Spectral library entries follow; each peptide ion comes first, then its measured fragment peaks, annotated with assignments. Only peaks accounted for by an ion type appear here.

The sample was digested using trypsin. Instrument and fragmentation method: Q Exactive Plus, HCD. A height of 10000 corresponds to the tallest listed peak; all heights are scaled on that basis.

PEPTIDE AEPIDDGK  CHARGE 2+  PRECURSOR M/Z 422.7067
102.056;4616 imm(E)
129.103;4620 y(1)-H2O
130.086;1276 y(1)-NH3
147.113;2202 y(1)
173.092;10000 a(2)
186.124;979 y(2)-H2O
187.107;543 y(2)-NH3
201.087;2967 b(2)
204.135;4983 y(2)
209.084;373 y(4)-NH3^2+
301.149;342 y(3)-H2O
319.162;2341 y(3)
322.667;1876 y(6)^2+
326.171;1072 int. PID
344.143;474 int. IDD
434.189;3288 y(4)
441.198;2406 int. PIDD
547.274;2600 y(5)
626.312;493 y(6)-H2O
644.324;3983 y(6)
Conf.: confident, 99%

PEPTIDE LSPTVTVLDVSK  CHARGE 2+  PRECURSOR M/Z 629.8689
129.103;10000 y(1)-H2O
130.087;3281 y(1)-NH3
147.113;2987 y(1)
173.129;6282 a(2)
201.124;5335 b(2)
234.146;2473 y(2)
280.166;3946 b(3)-H2O
298.176;1809 b(3)
333.213;2500 y(3)
429.235;1585 int. TVLD
448.241;2207 y(4)
529.811;1678 y(10)^2+
561.325;2666 y(5)
660.397;1662 y(6)
761.447;5602 y(7)
860.510;3825 y(8)
961.554;2808 y(9)
Conf.: confident, 99%

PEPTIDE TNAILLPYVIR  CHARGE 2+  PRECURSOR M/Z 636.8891
136.076;967 imm(Y)
157.134;1220 int. AI-CO
175.119;2720 y(1)
185.129;928 int. AI
188.103;607 a(2)
199.071;1339 b(2)-NH3
199.181;1025 int. IL-CO
216.098;10000 b(2)
227.175;990 int. IL
261.124;1201 int. PY
269.124;970 b(3)-H2O
287.135;8892 b(3)
360.194;1013 int. PYV
372.225;1013 y(6)-NH3^2+
383.194;714 b(4)-NH3
387.274;563 y(3)
400.218;1309 b(4)
630.359;784 y(5)-NH3
647.389;4180 y(5)
760.473;3708 y(6)
873.561;3884 y(7)
986.640;1832 y(8)
1057.669;1396 y(9)
1058.672;1697 y(9) M+1
Conf.: confident, 99%